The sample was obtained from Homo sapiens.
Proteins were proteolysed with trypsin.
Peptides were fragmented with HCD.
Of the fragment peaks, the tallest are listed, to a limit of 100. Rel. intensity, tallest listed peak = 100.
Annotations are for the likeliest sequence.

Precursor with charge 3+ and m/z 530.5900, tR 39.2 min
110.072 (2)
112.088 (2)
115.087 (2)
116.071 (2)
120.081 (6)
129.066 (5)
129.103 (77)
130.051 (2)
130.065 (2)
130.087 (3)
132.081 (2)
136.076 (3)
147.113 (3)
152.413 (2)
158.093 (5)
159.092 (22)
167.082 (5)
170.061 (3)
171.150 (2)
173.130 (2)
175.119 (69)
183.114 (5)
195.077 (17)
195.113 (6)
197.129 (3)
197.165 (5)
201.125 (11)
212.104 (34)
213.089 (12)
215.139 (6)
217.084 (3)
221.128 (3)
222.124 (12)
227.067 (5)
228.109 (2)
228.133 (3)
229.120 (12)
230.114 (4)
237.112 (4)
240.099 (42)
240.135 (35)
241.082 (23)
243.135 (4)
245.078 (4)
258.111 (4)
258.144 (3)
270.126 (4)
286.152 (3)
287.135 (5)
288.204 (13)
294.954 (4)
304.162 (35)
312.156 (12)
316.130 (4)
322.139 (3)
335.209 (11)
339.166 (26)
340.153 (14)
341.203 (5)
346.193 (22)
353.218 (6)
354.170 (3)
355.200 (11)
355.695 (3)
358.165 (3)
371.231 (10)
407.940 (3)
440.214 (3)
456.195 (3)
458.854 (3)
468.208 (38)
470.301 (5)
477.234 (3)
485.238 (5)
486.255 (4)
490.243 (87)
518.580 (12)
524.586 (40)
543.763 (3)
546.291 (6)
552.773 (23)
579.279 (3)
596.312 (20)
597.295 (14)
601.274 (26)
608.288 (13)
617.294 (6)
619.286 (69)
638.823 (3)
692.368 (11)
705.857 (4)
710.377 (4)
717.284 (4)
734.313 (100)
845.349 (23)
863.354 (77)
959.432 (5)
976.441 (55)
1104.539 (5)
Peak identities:
734.313 y5
490.243 y3
863.354 y6
619.286 y4
175.119 y1
976.441 y7
240.099 b2-H2O
524.586 precursor-H2O^3
468.208 b4-H2O
240.135 EK-H2O internal
304.162 y2
601.274 y4-H2O
339.166 b3-H2O
241.082 b2-NH3
552.773 y8^2
845.349 y6-H2O
159.092 immonium W
596.312 b5-H2O
340.153 b3-NH3
597.295 b5-NH3
608.288 y9-H2O^2
229.120 EV internal
201.125 EV-CO internal
355.200 b6-H2O^2
371.231 EKL internal
353.218 EKL-H2O internal
617.294 y9^2
215.139 LE-CO internal
287.135 y2-NH3
158.093 y1-NH3
1104.539 y8
470.301 VEKL internal
227.067 ED-H2O internal
230.114 a2
486.255 EVEK internal
245.078 ED internal
710.377 b6-NH3
243.135 LE internal
717.284 y5-NH3
237.112 y3-NH3^2
316.130 EW internal
258.111 b2
258.144 EK internal
355.695 b6-NH3^2
543.763 y8-H2O^2
358.165 EVE internal
217.084 ED-CO internal
477.234 b8-H2O^2
286.152 y2-H2O
112.088 immonium R-NH3
Best match: QEVEKLEDEWER
Match probability: 99%
Mods: none; Chemical formula: C68H104N18O26; Monoisotopic mass: 1588.7369 Da; Precursor error: +7.1 ppm; Backbone bonds with an ion: 10 of 11; From protein: Lebercilin (LCA5, Q86VQ0); Location: 403-414; Taxon: Homo sapiens; Observed mass: 1588.748 Da